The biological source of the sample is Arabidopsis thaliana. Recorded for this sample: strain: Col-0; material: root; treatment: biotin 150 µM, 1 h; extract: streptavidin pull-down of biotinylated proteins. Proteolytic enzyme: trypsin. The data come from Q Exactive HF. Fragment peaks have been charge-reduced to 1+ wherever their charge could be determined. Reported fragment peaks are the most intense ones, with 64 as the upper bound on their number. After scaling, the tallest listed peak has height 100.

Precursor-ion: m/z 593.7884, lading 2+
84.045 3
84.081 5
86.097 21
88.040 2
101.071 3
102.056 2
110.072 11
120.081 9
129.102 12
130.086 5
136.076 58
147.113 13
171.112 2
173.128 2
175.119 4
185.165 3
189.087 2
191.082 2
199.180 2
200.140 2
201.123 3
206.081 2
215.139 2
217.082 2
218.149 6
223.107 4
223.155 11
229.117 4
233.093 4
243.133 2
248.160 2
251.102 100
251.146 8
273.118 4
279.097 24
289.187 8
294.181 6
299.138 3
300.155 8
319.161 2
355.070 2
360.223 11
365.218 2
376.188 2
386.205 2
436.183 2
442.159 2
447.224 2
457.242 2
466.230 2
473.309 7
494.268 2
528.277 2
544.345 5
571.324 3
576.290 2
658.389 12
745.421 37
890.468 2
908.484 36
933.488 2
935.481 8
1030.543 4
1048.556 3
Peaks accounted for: 147.113 is y1, 218.149 is y2, 289.187 is y3, 360.223 is y4, 473.309 is y5, 544.345 is y6, 658.389 is y7, 745.421 is y8, 908.484 is y9, 279.097 is b2, 442.159 is b3, 129.102 is y1-18, 130.086 is y1-17, 200.140 is y2-18, 201.123 is y2-17, 890.468 is y9-18, 88.040 is a1, 251.102 is a2, 273.118 is internal SNA, 386.205 is internal SNAL, 436.183 is internal YSNA, 84.081 is imm(K-17), 86.097 is imm(L/I), 136.076 is imm(Y)
Rank 1: DYYSNALAAAK
Est. probability: 0.99
Modified residues: none | Precursor mass error: -3.7 ppm | Matched intensity: 73% | Bonds covered: 9 of 10 | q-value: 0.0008 | Observed mass: 1185.562 Da